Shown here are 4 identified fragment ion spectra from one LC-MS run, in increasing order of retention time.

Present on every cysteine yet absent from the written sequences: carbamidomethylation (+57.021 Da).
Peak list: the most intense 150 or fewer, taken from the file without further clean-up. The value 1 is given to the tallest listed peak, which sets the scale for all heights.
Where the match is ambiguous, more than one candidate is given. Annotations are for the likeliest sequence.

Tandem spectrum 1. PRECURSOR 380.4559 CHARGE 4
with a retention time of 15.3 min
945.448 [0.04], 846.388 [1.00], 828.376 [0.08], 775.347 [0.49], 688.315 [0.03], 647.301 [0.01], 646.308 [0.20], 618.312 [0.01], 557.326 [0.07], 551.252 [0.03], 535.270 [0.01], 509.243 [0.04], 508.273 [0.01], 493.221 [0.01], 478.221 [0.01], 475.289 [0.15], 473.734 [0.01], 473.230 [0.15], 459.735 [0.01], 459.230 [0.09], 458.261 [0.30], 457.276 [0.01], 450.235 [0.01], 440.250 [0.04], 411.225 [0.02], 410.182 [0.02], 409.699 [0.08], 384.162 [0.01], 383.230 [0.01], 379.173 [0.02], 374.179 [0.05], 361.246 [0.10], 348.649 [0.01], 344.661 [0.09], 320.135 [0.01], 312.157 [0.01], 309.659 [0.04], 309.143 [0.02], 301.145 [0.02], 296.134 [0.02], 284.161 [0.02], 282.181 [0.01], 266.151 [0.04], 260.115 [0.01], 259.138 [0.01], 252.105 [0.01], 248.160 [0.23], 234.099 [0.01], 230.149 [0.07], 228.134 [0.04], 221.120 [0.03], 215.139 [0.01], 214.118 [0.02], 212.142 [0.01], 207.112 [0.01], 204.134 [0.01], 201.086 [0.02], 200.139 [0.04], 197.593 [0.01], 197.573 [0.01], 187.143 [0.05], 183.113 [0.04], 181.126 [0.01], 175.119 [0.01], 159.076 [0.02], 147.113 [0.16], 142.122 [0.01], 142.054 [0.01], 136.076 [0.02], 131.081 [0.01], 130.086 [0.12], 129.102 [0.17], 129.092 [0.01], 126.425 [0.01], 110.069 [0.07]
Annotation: 147.11 is y1+ | 248.16 is y2+ | 361.25 is y3+ | 181.13 is y3++ | 475.29 is y4+ | 159.08 is b2+ | 296.13 is b3+ | 410.18 is b4+ | 509.24 is b5+ | 646.31 is b6+ | 775.35 is b7+ | 846.39 is b8+ | 945.45 is b9+ | 473.23 is b9++ | 129.10 is y1-H2O+ | 130.09 is y1-NH3+ | 230.15 is y2-H2O+ | 457.28 is y4-H2O+ | 458.26 is y4-NH3+ | 557.33 is y5-NH3+ | 828.38 is b8-H2O+ | 131.08 is a2+ | 618.31 is a6+ | 187.14 is int. LT-CO | 200.14 is int. NL-CO | 201.09 is int. EA | 214.12 is int. NV | 215.14 is int. LT | 228.13 is int. NL | 110.07 is imm H | 473.73 is b9++ 13C
Call: GTHNVHEAVVNLTK
Reliability: 99%
Next best: none found
Elemental formula: C65H107N21O21 | Calculated monoisotopic mass: 1517.7950 Da | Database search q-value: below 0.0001

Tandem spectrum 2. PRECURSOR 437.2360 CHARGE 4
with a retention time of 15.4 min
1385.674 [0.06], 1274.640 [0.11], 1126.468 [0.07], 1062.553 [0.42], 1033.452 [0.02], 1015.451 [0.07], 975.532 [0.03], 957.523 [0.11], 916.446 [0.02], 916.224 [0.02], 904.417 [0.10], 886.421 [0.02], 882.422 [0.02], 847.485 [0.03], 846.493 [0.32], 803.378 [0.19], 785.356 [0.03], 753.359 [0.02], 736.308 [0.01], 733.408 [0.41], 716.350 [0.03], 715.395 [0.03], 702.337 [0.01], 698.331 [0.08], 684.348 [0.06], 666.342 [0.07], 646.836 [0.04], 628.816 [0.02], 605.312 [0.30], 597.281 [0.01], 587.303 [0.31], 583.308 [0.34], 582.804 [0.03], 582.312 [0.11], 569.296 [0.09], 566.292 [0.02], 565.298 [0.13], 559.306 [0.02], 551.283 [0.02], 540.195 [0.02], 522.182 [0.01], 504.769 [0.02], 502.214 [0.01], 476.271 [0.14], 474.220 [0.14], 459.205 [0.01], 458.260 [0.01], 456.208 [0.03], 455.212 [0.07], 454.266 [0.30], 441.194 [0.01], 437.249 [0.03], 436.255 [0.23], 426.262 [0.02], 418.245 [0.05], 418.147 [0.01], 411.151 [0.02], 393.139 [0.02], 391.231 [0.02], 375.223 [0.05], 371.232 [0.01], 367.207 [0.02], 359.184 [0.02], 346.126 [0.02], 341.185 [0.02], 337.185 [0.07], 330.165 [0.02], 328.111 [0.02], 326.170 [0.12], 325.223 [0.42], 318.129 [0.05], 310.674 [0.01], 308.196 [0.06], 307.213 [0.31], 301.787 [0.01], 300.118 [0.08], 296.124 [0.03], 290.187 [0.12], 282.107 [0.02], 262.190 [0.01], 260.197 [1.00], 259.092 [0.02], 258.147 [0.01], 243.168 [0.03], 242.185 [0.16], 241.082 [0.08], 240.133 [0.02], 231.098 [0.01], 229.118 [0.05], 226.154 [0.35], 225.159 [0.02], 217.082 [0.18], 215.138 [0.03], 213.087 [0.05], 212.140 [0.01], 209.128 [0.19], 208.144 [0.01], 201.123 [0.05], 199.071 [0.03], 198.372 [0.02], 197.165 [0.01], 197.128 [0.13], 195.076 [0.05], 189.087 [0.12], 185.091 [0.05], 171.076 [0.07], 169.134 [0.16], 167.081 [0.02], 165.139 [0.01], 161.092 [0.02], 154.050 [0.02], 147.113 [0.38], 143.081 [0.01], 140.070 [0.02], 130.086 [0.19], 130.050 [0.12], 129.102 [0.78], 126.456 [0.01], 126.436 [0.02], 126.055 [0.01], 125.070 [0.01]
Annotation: 147.11 is y1+ | 260.20 is y2+ | 375.22 is y3+ | 476.27 is y4+ | 605.31 is y5+ | 733.41 is y6+ | 367.21 is y6++ | 846.49 is y7+ | 975.53 is y8+ | 582.31 is y10++ | 646.84 is y11++ | 226.15 is b2+ | 325.22 is b3+ | 454.27 is b4+ | 583.31 is b5+ | 684.35 is b6+ | 129.10 is y1-H2O+ | 130.09 is y1-NH3+ | 242.19 is y2-H2O+ | 243.17 is y2-NH3+ | 458.26 is y4-H2O+ | 587.30 is y5-H2O+ | 715.40 is y6-H2O+ | 957.52 is y8-H2O+ | 1274.64 is y11-H2O+ | 208.14 is b2-H2O+ | 209.13 is b2-NH3+ | 307.21 is b3-H2O+ | 308.20 is b3-NH3+ | 565.30 is b5-H2O+ | 666.34 is b6-H2O+ | 882.42 is b8-H2O+ | 161.09 is int. TS-CO | 169.13 is int. PV-CO | 171.08 is int. TS-H2O | 189.09 is int. TS | 197.13 is int. PV | 199.07 is int. SE-H2O | 201.12 is int. VE-CO | 213.09 is int. ET-H2O | 217.08 is int. SE | 229.12 is int. VE | 231.10 is int. ET | 240.13 is int. KE-H2O | 241.08 is int. EE-H2O | 258.15 is int. KE | 259.09 is int. EE | 300.12 is int. ETS-H2O | 318.13 is int. ETS | 326.17 is int. PVE | 328.11 is int. ETD-H2O | 330.17 is int. SEI | 346.13 is int. ETD | 455.21 is int. PVEE | 459.21 is int. VEET | 474.22 is int. KETD
Call: KPVEETSEIKETDLK
Reliability: 99%
Next best: none found
Elemental formula: C75H128N18O29 | Calculated monoisotopic mass: 1744.9095 Da | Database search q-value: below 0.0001

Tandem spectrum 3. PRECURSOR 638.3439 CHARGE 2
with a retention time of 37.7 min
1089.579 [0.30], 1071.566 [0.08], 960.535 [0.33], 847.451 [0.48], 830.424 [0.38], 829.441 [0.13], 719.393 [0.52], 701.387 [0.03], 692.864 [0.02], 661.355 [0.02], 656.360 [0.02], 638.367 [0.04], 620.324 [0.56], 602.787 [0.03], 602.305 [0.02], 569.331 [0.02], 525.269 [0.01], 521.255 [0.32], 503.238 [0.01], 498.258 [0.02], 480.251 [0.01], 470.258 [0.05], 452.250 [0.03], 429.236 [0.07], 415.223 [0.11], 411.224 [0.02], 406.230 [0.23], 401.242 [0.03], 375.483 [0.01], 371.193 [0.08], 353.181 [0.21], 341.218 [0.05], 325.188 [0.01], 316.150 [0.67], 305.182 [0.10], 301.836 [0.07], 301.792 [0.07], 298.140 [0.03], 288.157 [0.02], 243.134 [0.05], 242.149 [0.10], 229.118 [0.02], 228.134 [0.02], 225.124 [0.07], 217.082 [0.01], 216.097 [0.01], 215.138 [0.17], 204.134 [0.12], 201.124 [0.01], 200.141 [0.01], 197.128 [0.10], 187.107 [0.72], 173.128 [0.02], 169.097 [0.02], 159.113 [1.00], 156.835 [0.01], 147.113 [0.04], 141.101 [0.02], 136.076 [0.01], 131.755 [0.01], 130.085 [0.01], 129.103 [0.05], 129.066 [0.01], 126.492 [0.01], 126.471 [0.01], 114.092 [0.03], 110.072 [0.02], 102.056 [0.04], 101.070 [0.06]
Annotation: 147.11 is y1+ | 204.13 is y2+ | 305.18 is y3+ | 406.23 is y4+ | 521.26 is y5+ | 620.32 is y6+ | 719.39 is y7+ | 847.45 is y8+ | 960.54 is y9+ | 1089.58 is y10+ | 187.11 is b2+ | 316.15 is b3+ | 429.24 is b4+ | 656.36 is b6+ | 129.10 is y1-H2O+ | 130.09 is y1-NH3+ | 701.39 is y7-H2O+ | 829.44 is y8-H2O+ | 830.42 is y8-NH3+ | 415.22 is y8-H2O++ | 1071.57 is y10-H2O+ | 169.10 is b2-H2O+ | 298.14 is b3-H2O+ | 411.22 is b4-H2O+ | 159.11 is a2+ | 288.16 is a3+ | 401.24 is a4+ | 200.14 is int. QV-CO | 201.12 is int. VE-CO | 215.14 is int. EI-CO | 217.08 is int. DT | 225.12 is int. EI-H2O | 228.13 is int. QV | 229.12 is int. VE | 242.15 is int. IQ | 243.13 is int. EI | 341.22 is int. IQV | 353.18 is int. EIQ-H2O | 371.19 is int. EIQ | 470.26 is int. VEIQ | 101.07 is imm Q | 102.06 is imm E
Call: SVEIQVVDTTGK
Reliability: 99%
Next best: none found
Elemental formula: C54H94N14O21 | Calculated monoisotopic mass: 1274.6718 Da | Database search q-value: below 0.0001

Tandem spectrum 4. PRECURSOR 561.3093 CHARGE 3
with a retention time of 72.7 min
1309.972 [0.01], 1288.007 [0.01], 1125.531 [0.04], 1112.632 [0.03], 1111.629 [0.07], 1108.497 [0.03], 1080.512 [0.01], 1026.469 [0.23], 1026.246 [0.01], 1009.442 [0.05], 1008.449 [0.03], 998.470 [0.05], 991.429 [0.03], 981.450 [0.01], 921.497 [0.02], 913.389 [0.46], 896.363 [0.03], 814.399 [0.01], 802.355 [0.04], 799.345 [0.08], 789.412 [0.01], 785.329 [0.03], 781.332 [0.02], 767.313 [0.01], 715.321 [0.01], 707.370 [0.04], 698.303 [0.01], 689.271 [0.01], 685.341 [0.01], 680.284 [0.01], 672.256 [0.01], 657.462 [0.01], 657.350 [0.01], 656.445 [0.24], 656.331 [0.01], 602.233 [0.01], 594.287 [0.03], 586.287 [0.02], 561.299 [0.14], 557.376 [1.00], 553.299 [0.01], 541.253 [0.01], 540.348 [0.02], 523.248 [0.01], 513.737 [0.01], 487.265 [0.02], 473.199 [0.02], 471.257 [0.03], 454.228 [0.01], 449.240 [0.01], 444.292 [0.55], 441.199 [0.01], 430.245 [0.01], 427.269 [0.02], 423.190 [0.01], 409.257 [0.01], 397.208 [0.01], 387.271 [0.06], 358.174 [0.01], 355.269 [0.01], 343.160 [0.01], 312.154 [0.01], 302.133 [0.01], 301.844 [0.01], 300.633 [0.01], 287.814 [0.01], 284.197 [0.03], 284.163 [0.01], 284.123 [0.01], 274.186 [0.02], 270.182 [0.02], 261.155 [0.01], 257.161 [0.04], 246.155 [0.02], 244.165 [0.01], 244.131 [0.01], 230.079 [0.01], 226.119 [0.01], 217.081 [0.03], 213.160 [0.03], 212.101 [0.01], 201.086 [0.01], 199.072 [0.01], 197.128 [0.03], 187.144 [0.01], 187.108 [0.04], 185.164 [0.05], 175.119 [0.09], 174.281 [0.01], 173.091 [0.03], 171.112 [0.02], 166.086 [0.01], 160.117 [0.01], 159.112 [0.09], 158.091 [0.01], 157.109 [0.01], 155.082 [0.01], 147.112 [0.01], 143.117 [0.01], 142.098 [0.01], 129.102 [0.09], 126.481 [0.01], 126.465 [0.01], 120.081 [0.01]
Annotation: 175.12 is y1+ | 274.19 is y2+ | 387.27 is y3+ | 444.29 is y4+ | 557.38 is y5+ | 656.45 is y6+ | 312.15 is b3+ | 441.20 is b4+ | 799.35 is b7+ | 913.39 is b8+ | 1026.47 is b9+ | 513.74 is b9++ | 1125.53 is b10+ | 157.11 is y1-H2O+ | 158.09 is y1-NH3+ | 257.16 is y2-NH3+ | 427.27 is y4-NH3+ | 540.35 is y5-NH3+ | 423.19 is b4-H2O+ | 781.33 is b7-H2O+ | 896.36 is b8-NH3+ | 1009.44 is b9-NH3+ | 197.13 is a2+ | 284.16 is a3+ | 998.47 is a9+ | 143.12 is int. IG-CO | 171.11 is int. IG | 185.16 is int. LV-CO | 199.07 is int. SE-H2O | 213.16 is int. LV | 217.08 is int. SE | 230.08 is int. DN | 270.18 is int. VIG | 284.20 is int. IGL | 343.16 is int. DNL | 471.26 is int. KDNL | 473.20 is int. DKDN
Call: [-17.0265]-QLSEDKDNLVIGLVR
Reliability: 99%
Next best: none found
Elemental formula: C73H124N20O25 | Calculated monoisotopic mass: 1680.9046 Da | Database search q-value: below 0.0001

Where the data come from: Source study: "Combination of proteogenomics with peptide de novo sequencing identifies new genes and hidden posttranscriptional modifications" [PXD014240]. Organism(s): Sordaria macrospora. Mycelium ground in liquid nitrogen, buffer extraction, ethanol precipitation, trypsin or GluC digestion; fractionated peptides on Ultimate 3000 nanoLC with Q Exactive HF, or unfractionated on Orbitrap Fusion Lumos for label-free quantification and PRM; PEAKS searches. Recorded for this sample: strain: R19027 (wild type); genotype: wild type; genome: PRJNA391581; material: mycelium; time: 7 days; medium: BMM liquid medium; method: trypsin digestion, pH 8. Digestion protease: trypsin.